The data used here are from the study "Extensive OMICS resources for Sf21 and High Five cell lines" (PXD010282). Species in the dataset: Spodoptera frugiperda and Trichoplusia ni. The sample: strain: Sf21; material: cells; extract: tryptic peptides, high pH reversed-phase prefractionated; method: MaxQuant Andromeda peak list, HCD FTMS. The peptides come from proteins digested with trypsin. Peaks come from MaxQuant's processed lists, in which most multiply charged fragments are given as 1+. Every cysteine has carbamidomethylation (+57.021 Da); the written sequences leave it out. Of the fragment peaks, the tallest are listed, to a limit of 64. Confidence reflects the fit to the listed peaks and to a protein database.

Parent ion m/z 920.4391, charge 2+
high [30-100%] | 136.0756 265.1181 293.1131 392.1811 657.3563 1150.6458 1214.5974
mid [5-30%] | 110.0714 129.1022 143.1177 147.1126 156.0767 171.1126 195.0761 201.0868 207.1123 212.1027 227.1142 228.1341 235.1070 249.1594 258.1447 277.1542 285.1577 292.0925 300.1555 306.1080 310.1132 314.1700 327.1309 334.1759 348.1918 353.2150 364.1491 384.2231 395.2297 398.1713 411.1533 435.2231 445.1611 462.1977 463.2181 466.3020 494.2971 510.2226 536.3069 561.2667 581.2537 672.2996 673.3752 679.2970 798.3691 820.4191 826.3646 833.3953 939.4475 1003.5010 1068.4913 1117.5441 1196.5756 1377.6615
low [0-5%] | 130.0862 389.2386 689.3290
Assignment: YEVAYPNGICHFLEK
Estimated confidence: almost certain
Elemental formula: C85H122N20O24S | Calculated mass: 1838.8662 Da | Precursor mass error: -1.4 ppm | Share of listed intensity explained: 57% | Backbone bonds with an ion: 10 of 14 | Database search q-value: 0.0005 | Neutral mass: 1838.864 Da | Residues the ladder does not order: Y1-E2, G8-I9, C10-H11, L13-E14
Labelled peaks: y1 = 147.1126, y3 = 389.2386, y4 = 536.3069, y6 = 833.3953, y8 = 1003.5010, y9 = 1117.5441, y10 = 1214.5974, y11 = 1377.6615, y11^2 = 689.3290, b2 = 293.1131, b3 = 392.1811, b4 = 463.2181, y1-H2O = 129.1022, y1-NH3 = 130.0862, y2-H2O = 258.1447, y10-H2O = 1196.5756, a2 = 265.1181, a4 = 435.2231, int(VA-CO) = 143.1177, int(VA) = 171.1126, int(AY-CO) = 207.1123, int(PN) = 212.1027, int(AY) = 235.1070, int(NGI) = 285.1577, int(EVA) = 300.1555, int(VAY) = 334.1759, int(CHF) = 445.1611, int(PNGICH) = 679.2970, imm H = 110.0714, imm Y = 136.0756